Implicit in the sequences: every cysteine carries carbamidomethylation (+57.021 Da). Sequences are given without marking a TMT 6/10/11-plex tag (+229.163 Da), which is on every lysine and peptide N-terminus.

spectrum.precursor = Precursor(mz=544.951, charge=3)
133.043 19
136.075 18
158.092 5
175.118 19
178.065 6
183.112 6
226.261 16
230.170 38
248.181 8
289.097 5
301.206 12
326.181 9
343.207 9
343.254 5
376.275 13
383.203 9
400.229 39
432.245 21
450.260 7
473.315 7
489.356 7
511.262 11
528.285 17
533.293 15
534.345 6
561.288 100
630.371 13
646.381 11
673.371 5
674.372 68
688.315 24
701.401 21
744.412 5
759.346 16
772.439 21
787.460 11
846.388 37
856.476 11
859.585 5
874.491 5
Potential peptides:
1) AMELLSACQGPAR - firm, 99%
Chemical formula: C65[13C]4H118N19[15N]O21S2; Intensity explained: 75%; Precursor neutral mass: 1631.831 Da
Ion assignments:
133.043 19 = imm C(cam)
136.075 18 = none
158.092 5 = y1-NH3
175.118 19 = y1
178.065 6 = none
183.112 6 = none
226.261 16 = none
230.170 38 = whole tag
248.181 8 = none
289.097 5 = internal CQ
301.206 12 = b1
326.181 9 = y3-NH3
343.207 9 = y3
343.254 5 = none
376.275 13 = none
383.203 9 = y4-NH3
400.229 39 = y4
432.245 21 = b2
450.260 7 = none
473.315 7 = none
489.356 7 = none
511.262 11 = y5-NH3
528.285 17 = y5
533.293 15 = a3
534.345 6 = none
561.288 100 = b3
630.371 13 = none
646.381 11 = a4
673.371 5 = none
674.372 68 = b4
688.315 24 = y6
701.401 21 = none
744.412 5 = none
759.346 16 = y7
772.439 21 = none
787.460 11 = b5
846.388 37 = y8
856.476 11 = b6-H2O
859.585 5 = none
874.491 5 = b6

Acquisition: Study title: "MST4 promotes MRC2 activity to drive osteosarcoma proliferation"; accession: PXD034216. Sample organism: Homo sapiens. Digested with trypsin. Recorded with HCD fragmentation (instrument: Orbitrap Fusion).